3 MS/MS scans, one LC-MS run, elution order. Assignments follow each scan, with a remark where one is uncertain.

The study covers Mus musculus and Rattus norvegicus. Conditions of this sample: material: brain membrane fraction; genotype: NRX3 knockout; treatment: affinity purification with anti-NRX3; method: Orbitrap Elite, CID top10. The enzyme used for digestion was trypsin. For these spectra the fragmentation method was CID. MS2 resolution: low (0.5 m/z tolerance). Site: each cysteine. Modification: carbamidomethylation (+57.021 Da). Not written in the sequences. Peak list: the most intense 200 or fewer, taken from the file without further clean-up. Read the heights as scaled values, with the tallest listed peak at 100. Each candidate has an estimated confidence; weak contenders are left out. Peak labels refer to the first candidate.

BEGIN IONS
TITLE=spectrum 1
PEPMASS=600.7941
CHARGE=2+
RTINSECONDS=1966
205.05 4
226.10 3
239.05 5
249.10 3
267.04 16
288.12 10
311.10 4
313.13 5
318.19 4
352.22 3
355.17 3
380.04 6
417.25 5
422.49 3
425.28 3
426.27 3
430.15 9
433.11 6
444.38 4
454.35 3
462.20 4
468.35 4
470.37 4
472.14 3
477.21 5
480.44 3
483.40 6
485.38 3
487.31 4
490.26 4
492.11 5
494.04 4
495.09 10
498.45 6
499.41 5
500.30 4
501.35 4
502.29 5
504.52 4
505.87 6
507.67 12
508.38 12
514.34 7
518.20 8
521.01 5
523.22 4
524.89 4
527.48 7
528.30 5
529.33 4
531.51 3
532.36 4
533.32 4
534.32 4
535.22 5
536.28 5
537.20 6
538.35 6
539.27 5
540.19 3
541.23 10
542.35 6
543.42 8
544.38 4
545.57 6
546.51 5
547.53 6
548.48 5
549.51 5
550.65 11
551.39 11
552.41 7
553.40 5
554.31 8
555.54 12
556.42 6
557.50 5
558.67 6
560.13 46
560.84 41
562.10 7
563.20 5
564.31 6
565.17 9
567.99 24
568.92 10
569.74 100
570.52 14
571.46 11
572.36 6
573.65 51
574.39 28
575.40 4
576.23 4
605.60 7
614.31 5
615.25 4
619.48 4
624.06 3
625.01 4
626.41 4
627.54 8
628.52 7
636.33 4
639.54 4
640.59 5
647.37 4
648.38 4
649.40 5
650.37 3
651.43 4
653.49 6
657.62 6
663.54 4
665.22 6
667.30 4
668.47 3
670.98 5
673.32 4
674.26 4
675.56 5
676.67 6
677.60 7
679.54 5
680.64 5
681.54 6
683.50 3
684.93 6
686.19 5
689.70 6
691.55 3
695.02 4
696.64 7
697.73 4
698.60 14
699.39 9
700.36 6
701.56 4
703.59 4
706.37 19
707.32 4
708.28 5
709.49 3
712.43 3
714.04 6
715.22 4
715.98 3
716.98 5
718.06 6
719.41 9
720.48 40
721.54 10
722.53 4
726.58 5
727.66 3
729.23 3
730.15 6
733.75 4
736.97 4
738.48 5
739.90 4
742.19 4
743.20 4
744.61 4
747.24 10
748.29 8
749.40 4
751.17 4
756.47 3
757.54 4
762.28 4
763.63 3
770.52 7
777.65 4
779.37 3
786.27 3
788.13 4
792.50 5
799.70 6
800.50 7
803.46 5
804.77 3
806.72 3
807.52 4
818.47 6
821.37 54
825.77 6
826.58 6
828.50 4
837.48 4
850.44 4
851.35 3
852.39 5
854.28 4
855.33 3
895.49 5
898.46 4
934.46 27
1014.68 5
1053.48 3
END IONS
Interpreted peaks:
288.12 → y2 +LR
417.25 → y3 +E
706.37 → y6 +TST
821.37 → y7 +D
934.46 → y8 +I
267.04 → b2 +(fo)-TH
495.09 → b4 +ID
249.10 → b2-H2O
477.21 → b4-H2O
665.22 → b6-H2O
239.05 → a2
707.32 → y6 iso1
Peptide: (fo)-THIDTSTELR, 0.30; or T(fo)HIDTSTELR, 0.10; or anything else, 0.60

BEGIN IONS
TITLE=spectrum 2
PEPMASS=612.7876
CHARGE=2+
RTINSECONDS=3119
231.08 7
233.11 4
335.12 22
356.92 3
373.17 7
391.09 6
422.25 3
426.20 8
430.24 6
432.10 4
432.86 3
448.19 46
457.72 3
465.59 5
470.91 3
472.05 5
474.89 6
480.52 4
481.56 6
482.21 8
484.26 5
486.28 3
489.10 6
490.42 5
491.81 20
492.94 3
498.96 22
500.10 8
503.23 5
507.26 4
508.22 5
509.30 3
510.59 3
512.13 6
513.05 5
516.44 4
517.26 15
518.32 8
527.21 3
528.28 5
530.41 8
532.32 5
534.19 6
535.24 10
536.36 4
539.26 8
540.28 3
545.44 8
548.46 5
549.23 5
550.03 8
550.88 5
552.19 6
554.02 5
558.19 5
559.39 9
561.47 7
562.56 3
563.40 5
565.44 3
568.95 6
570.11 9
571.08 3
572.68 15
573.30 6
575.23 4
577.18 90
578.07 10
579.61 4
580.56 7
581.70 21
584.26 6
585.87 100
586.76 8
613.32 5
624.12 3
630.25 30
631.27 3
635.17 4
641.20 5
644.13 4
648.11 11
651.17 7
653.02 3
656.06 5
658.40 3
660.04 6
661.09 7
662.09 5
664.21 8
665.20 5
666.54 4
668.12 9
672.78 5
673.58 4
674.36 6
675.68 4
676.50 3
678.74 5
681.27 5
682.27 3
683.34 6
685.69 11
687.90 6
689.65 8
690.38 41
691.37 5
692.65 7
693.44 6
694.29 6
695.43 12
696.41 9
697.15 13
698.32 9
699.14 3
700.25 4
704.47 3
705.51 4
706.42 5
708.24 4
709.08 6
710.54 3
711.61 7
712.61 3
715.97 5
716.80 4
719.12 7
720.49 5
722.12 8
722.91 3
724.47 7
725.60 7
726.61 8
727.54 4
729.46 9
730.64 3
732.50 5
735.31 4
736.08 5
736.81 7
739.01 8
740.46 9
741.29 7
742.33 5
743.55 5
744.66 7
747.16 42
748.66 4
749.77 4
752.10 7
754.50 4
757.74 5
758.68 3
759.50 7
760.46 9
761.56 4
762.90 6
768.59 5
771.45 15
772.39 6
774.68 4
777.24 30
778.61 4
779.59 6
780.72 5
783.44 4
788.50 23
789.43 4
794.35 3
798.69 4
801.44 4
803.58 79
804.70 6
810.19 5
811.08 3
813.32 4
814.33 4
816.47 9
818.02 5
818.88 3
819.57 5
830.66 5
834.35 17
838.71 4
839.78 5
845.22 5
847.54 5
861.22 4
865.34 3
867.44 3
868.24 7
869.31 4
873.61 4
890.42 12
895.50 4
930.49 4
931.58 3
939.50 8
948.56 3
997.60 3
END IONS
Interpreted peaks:
335.12 → y2 +CR
577.18 → y4 +EL
690.38 → y5 +I
834.35 → y7 +GS
391.09 → b3 +(fo)-TFN
535.24 → b5 +GS
648.11 → b6 +I
890.42 → b8 +EL
517.26 → b5-H2O
630.25 → b6-H2O
448.19 → y3 or b4
777.24 → y6 or b7
536.36 → b5 iso1
578.07 → y4 iso1
691.37 → y5 iso1
Peptide: (fo)-TFNGSIELCR, 0.80; or T(fo)FNGSIELCR, 0.10

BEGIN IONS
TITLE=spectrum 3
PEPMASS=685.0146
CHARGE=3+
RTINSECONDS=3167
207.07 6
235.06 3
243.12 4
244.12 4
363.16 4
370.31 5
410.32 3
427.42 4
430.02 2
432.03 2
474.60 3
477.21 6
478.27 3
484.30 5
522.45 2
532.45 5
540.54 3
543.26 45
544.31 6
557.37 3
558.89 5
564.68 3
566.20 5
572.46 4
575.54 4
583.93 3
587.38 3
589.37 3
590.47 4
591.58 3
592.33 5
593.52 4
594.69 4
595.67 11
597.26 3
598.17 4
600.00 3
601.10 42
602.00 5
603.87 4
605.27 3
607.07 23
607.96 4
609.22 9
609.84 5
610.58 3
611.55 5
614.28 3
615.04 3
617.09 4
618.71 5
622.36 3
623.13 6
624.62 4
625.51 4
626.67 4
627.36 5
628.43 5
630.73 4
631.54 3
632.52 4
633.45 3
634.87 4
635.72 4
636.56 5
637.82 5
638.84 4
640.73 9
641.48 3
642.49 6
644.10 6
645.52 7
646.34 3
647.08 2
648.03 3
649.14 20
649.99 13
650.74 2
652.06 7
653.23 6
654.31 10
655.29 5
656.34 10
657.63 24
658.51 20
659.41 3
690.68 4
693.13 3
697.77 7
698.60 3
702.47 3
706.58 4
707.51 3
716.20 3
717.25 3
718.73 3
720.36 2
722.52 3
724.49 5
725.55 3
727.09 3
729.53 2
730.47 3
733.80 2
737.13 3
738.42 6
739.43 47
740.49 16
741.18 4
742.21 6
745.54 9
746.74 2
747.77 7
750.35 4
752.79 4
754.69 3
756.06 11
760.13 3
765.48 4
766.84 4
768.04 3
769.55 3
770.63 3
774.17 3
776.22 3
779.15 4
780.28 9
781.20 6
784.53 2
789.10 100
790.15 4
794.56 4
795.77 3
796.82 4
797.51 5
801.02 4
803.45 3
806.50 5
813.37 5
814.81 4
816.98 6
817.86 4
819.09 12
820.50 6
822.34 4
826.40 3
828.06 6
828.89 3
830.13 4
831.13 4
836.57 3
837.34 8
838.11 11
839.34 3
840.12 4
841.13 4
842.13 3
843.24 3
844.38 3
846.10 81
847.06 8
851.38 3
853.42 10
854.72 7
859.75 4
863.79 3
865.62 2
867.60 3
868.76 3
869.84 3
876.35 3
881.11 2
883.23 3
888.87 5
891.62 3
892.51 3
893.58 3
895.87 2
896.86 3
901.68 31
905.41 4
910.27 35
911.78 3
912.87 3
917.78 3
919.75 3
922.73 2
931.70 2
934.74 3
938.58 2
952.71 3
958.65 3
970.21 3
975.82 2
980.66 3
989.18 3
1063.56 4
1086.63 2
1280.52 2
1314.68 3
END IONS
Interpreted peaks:
543.26 → y5
739.43 → y7 +PV
853.42 → y8 +N
609.22 → y11^2 +HLN
789.10 → y14^2 +PVY
846.10 → y15^2 +N
910.27 → y16^2 +Q
607.07 → y16^3
235.06 → b2 +SF
363.16 → b3 +Q
477.21 → b4 +N
601.10 → b10^2
1314.68 → b11 +N
657.63 → b11^2
756.06 → b13^2 +PV
649.14 → b11-H2O^2 or b11-NH3^2
656.34 → b6-NH3 or y17^3
544.31 → y5 iso1
Peptide: SFQNPVYHLNNPVPAMPK, 0.99
PTMs: none
Calculated mass: 2052.0251 Da
Matched intensity: 38%